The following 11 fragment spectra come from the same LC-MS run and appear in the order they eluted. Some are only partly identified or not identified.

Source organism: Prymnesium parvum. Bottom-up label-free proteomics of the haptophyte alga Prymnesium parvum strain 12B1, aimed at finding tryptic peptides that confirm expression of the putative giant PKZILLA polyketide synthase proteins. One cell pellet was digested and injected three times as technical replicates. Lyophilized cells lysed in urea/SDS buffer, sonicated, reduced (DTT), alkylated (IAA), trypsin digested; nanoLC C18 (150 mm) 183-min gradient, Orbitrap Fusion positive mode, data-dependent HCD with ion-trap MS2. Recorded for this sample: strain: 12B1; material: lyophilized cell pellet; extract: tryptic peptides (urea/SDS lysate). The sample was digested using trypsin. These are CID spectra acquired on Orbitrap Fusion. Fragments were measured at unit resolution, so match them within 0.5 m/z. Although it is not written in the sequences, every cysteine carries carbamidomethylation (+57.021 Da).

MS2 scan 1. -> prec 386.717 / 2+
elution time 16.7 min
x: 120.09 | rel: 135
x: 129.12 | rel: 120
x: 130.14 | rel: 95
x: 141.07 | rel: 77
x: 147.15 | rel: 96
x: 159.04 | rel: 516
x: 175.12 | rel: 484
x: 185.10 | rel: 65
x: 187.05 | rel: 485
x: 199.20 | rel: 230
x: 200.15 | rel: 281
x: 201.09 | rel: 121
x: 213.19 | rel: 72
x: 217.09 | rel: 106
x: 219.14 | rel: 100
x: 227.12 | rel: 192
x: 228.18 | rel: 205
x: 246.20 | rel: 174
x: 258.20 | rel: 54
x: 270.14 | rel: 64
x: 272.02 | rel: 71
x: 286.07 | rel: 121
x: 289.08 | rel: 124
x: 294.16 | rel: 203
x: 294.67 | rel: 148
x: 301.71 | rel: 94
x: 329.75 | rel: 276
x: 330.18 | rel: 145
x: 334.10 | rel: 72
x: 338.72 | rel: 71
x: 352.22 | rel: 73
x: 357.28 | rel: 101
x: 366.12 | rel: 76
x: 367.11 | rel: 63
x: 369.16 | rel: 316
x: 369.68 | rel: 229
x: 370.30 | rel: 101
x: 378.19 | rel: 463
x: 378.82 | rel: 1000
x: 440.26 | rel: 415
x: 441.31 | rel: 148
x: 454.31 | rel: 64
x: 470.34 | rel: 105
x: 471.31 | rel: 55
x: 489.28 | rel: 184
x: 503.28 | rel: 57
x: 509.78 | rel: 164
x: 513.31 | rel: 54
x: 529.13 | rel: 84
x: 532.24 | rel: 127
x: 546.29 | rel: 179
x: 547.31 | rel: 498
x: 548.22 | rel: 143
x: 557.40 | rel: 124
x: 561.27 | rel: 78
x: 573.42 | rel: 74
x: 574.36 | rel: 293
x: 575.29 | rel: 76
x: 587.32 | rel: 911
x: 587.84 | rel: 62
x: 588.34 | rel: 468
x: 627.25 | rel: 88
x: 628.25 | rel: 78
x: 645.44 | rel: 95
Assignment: no confident match

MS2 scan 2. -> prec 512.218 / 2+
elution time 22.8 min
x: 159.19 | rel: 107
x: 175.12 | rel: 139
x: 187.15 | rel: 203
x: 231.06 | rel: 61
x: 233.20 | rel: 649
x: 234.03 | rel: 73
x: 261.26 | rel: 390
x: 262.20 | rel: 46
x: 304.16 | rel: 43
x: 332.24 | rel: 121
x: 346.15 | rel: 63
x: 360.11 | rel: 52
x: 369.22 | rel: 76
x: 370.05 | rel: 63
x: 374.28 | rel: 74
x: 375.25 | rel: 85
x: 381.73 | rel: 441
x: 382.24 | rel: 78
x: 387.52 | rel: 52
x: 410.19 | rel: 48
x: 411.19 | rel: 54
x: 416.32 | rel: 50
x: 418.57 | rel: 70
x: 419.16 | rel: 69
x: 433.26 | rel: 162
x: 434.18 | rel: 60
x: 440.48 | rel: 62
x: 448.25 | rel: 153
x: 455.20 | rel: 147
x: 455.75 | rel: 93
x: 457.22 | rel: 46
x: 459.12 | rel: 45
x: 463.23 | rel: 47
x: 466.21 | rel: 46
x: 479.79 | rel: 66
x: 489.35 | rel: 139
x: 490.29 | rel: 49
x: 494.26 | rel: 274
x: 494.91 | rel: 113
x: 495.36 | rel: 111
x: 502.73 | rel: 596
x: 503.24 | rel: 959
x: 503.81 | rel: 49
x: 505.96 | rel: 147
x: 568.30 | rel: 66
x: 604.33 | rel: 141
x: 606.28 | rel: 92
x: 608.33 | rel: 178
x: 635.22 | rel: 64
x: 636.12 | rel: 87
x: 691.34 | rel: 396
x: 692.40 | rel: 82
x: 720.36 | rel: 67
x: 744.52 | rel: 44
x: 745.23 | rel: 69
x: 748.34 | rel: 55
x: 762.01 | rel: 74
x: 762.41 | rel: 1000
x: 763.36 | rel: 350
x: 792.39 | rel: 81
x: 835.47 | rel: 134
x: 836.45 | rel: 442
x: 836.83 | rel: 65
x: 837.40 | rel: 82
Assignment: GESSGASDASR
Match probability: 90%
Share of listed intensity explained: 39%
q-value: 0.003
Protein: UBA domain-containing protein (AB1Y20_014582, A0AB34IB67)
Position in protein: 765-775
Order not fixed by the main ion series: G1-E2
Fragment ions: 159.19 (a2) | 175.12 (y1) | 187.15 (b2) | 262.20 (y2) | 332.24 (y7^2+) | 448.25 (y4) | 489.35 (b6) | 490.29 (b6 M+1) | 503.24 (parent-H2O^2+) | 606.28 (y6) | 691.34 (b8) | 692.40 (b8 M+1) | 762.41 (b9) | 763.36 (b9 M+1) | 837.40 (y9)

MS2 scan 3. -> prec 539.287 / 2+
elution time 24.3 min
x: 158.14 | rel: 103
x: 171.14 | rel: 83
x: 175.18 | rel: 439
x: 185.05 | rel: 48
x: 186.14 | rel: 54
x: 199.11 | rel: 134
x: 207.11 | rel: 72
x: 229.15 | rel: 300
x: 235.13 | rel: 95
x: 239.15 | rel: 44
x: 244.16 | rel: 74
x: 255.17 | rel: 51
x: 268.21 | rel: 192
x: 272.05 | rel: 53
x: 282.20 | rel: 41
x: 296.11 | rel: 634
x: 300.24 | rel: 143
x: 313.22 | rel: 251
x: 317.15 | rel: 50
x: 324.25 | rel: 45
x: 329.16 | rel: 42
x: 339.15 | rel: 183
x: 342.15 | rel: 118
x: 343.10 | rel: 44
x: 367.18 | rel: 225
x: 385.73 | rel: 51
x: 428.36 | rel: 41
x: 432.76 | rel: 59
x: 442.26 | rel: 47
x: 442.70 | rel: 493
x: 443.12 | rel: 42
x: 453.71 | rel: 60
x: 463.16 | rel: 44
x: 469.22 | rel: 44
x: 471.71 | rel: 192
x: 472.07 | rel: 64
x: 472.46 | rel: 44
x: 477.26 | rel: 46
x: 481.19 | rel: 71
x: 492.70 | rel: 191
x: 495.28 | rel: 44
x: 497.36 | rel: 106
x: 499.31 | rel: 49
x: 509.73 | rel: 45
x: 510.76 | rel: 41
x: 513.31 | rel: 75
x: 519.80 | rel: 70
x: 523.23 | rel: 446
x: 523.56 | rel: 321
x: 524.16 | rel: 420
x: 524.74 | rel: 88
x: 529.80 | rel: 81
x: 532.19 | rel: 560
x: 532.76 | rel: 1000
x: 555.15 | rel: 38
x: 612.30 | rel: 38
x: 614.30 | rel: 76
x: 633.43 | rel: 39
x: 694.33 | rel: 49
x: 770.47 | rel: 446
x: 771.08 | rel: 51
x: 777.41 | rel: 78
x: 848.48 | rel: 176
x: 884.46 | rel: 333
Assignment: no peptide assigned

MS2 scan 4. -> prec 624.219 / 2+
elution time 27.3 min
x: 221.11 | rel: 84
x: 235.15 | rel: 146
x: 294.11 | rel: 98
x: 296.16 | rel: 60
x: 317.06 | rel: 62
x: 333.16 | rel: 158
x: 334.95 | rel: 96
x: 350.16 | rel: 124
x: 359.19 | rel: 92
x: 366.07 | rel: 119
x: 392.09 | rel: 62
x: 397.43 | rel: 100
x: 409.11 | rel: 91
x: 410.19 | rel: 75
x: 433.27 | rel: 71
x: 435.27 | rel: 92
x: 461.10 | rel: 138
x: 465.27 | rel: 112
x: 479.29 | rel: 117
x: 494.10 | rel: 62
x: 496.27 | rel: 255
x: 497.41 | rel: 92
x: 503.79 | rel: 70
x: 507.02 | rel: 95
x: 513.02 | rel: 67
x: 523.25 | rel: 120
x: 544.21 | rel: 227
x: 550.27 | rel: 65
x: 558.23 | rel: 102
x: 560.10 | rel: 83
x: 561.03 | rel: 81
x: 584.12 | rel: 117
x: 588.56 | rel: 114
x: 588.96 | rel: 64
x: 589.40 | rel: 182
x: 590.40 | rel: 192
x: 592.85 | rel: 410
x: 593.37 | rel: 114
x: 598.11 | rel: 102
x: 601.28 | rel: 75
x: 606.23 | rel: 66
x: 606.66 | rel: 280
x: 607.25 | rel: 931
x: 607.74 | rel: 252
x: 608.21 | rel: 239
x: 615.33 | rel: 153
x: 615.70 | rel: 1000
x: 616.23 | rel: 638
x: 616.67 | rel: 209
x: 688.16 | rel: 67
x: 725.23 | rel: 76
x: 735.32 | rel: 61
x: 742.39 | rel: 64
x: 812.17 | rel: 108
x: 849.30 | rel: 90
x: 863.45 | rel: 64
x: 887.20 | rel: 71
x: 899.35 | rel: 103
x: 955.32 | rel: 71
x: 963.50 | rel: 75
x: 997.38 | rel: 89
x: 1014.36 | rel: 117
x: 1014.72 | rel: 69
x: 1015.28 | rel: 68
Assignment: unknown

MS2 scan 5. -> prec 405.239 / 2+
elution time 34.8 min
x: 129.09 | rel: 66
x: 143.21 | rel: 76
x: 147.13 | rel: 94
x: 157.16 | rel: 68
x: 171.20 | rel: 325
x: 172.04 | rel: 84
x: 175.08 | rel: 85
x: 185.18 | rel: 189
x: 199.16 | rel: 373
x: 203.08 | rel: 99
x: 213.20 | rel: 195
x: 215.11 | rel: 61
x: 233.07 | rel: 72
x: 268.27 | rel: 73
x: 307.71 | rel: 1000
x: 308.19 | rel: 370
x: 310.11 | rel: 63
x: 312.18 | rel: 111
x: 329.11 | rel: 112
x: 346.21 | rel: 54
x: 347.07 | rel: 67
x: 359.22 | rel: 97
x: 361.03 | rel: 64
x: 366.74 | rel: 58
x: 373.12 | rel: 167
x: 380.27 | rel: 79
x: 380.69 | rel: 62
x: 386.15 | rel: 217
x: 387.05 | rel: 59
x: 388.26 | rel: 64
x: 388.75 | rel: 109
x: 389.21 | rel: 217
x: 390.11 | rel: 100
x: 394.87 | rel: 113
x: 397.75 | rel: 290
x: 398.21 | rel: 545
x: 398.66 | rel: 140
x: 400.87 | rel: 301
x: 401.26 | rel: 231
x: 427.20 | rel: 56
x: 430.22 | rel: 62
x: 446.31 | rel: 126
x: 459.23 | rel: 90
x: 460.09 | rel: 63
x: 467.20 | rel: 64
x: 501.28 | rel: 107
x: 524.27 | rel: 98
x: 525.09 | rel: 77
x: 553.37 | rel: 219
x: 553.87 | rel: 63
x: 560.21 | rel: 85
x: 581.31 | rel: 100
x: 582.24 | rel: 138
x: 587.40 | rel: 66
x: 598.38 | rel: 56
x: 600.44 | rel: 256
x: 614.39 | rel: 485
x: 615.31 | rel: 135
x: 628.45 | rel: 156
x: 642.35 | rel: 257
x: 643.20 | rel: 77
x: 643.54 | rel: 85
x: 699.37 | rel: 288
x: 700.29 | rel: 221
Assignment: unknown

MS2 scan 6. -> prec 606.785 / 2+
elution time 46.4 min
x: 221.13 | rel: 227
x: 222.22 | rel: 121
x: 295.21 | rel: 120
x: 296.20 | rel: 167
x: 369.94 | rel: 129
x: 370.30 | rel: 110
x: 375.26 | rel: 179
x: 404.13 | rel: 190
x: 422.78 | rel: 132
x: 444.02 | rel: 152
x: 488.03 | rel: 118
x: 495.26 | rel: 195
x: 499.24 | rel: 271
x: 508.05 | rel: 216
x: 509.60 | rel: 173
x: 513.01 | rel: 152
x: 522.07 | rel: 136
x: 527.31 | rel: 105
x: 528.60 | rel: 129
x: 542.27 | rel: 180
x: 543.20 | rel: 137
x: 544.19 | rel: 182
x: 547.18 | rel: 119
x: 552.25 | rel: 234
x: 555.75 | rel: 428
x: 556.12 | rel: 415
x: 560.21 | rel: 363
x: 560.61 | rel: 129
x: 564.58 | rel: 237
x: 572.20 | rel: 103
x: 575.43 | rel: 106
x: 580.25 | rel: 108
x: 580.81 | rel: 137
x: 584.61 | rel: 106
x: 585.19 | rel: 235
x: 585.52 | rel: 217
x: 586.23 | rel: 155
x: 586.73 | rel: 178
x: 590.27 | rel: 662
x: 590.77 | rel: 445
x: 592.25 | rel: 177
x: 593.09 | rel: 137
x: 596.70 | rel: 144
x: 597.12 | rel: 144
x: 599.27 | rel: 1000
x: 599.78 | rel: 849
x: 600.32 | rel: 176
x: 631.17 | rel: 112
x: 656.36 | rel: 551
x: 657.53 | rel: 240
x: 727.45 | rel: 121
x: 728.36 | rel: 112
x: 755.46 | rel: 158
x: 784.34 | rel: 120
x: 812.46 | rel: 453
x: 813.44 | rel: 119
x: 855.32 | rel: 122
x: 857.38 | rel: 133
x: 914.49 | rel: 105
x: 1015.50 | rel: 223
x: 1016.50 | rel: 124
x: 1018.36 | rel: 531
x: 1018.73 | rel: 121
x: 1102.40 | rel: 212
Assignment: not identified

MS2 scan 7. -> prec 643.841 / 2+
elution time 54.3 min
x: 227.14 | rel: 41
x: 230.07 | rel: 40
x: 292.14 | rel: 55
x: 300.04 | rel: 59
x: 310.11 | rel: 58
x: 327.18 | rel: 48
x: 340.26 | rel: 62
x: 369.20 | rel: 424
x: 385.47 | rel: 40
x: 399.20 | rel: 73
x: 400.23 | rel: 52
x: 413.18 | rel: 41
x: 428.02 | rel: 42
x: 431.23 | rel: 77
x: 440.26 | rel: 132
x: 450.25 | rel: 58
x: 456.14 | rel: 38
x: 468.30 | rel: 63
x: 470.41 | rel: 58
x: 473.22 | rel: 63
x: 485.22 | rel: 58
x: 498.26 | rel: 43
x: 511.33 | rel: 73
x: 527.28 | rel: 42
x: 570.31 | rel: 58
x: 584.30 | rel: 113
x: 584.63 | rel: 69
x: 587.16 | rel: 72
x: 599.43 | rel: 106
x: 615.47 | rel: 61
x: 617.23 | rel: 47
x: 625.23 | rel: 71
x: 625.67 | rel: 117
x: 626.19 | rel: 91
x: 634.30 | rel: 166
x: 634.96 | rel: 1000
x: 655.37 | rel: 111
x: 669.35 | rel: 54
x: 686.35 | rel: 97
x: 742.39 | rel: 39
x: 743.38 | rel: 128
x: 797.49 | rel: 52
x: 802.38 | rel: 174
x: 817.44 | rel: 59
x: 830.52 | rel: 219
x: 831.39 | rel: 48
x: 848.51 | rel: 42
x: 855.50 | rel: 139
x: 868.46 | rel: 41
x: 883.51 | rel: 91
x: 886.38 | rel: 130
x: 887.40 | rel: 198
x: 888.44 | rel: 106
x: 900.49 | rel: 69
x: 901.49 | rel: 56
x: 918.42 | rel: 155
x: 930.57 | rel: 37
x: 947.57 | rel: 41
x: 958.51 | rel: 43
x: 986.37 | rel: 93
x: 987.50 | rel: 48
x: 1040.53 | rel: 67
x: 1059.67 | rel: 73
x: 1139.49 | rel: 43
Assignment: QVGTVFAGSAPPR
Match probability: 98%
Share of listed intensity explained: 45%
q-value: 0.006
Protein: Uncharacterized protein (AB1Y20_004969, A0AB34J568)
Position in protein: 523-535
Order not fixed by the main ion series: Q1-V2, G3-V5, P11-R13
Fragment ions: 369.20 (y3) | 440.26 (y4) | 468.30 (b5-NH3) | 485.22 (b5) | 527.28 (y5) | 584.30 (y6) | 634.96 (parent-H2O^2+) | 655.37 (y7) | 686.35 (b7-NH3) | 742.39 (b8-H2O) | 743.38 (b8-NH3) | 802.38 (y8) | 883.51 (y9-H2O) | 900.49 (b10-H2O) | 918.42 (b10) | 1059.67 (y11)

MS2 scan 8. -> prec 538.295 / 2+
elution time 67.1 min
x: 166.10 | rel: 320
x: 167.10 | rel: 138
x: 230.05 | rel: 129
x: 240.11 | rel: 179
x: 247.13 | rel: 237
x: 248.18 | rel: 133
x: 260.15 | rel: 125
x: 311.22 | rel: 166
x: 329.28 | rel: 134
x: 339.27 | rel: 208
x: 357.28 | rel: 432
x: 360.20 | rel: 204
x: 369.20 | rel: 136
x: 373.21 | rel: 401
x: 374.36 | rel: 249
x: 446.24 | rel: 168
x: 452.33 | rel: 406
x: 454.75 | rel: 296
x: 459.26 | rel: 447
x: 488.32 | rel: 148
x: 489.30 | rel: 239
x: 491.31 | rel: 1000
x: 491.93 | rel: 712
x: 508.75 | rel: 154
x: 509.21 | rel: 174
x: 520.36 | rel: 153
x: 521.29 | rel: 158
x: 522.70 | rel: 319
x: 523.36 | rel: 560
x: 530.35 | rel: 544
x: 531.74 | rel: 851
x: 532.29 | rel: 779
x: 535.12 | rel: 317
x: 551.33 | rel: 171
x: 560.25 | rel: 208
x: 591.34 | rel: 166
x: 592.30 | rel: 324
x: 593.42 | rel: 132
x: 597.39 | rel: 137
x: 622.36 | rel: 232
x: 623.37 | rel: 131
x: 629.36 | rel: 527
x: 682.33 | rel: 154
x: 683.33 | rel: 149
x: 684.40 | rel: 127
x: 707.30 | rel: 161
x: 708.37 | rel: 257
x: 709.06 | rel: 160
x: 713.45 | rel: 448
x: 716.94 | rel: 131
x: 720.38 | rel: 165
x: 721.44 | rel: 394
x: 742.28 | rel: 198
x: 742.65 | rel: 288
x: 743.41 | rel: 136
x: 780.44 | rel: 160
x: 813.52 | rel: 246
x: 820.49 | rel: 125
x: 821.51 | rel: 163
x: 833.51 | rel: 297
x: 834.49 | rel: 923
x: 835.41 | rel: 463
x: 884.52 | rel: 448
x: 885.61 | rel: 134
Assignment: no confident match

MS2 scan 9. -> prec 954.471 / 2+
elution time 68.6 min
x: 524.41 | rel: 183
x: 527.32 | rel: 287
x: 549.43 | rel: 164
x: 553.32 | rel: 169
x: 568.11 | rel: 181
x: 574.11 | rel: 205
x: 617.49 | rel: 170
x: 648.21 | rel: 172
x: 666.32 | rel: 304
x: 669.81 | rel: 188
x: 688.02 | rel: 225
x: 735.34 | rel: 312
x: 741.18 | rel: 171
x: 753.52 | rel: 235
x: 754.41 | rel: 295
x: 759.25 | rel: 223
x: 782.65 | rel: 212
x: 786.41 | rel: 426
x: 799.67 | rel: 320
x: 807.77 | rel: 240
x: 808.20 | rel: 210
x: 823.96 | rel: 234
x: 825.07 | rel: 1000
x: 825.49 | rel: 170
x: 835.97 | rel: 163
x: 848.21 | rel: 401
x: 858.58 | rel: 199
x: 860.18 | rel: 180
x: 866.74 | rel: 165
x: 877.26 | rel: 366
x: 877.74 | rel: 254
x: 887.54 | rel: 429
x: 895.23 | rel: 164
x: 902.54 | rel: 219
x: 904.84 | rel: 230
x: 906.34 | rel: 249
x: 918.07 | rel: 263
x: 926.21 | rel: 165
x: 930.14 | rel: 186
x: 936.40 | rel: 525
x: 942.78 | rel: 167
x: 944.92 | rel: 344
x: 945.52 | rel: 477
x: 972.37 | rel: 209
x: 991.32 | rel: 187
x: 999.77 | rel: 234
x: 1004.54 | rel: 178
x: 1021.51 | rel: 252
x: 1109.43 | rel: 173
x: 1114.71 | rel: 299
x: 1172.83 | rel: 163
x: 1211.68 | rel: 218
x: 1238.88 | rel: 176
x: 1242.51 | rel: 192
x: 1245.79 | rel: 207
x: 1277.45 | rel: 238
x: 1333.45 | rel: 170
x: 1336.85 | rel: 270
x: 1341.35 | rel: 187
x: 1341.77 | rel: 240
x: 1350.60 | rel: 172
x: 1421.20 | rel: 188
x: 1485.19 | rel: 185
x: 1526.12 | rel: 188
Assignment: DGSPPLVQQVTPADEAQR
Match probability: 90%
Share of listed intensity explained: 24%
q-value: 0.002
Protein: Kynureninase (KYNU, A0AB34IW50)
Position in protein: 375-392
Order not fixed by the main ion series: D1-S3, P4-L6, Q9-V10, P12-R18
Fragment ions: 666.32 (b7) | 786.41 (y7) | 825.07 (y15^2+) | 887.54 (y8) | 945.52 (parent-H2O^2+) | 1004.54 (b10-NH3) | 1021.51 (b10) | 1114.71 (y10) | 1242.51 (y11) | 1341.77 (y12)

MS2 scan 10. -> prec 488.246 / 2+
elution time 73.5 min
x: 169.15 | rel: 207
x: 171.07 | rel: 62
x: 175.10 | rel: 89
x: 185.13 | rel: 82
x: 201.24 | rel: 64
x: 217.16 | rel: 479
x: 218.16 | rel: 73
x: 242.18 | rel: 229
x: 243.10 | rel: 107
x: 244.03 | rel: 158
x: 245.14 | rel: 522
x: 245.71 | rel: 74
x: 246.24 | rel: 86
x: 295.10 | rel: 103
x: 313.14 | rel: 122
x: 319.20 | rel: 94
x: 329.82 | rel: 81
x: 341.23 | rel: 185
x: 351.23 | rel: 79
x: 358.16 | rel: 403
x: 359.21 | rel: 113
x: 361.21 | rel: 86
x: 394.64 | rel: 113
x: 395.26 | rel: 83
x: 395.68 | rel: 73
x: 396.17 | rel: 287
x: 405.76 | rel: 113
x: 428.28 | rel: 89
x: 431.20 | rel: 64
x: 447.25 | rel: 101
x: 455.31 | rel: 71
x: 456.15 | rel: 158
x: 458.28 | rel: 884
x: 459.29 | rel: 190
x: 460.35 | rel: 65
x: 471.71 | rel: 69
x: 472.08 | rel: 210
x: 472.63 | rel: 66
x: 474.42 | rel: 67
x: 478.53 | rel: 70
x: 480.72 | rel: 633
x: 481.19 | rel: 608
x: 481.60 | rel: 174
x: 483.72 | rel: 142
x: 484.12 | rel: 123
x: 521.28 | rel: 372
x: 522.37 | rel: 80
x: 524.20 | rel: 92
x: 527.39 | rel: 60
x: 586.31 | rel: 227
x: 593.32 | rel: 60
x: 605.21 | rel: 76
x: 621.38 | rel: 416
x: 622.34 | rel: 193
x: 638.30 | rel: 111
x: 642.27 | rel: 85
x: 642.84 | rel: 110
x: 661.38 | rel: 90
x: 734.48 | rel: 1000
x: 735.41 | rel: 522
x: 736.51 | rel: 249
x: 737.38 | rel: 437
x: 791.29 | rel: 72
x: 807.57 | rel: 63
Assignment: AIGDPYSPR
Match probability: 30%
Fragment ions: 175.10 (y1) | 185.13 (b2) | 242.18 (b3) | 341.23 (y3-H2O) | 396.17 (y7^2+) | 734.48 (y6) | 735.41 (y6 M+1) | 791.29 (y7)

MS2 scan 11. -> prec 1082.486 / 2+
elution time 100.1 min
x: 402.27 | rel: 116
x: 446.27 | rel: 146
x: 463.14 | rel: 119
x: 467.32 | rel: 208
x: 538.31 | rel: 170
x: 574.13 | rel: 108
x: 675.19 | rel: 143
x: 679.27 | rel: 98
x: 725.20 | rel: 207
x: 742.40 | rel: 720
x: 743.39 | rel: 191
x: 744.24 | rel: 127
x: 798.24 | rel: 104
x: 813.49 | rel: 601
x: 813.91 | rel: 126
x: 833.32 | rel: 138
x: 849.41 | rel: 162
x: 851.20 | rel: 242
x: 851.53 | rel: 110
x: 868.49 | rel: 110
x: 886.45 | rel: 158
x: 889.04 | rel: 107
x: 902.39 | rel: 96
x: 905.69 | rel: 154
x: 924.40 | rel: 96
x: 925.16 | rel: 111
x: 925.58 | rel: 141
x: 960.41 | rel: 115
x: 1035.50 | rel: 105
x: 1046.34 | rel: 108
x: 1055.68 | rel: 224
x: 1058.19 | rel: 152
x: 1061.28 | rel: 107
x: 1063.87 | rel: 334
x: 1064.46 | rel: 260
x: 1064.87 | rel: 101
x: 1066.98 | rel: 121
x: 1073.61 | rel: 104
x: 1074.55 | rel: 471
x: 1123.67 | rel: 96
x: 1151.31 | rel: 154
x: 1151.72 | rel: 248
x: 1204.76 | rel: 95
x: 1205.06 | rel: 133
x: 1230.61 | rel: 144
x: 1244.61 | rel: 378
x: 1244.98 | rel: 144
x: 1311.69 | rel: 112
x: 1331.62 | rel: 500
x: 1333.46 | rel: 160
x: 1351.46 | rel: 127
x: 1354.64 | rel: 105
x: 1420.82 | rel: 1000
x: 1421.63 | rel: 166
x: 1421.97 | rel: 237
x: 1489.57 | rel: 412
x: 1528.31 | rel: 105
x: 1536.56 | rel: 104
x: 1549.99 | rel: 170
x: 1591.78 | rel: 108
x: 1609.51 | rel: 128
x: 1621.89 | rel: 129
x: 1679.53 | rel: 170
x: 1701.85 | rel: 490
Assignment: none found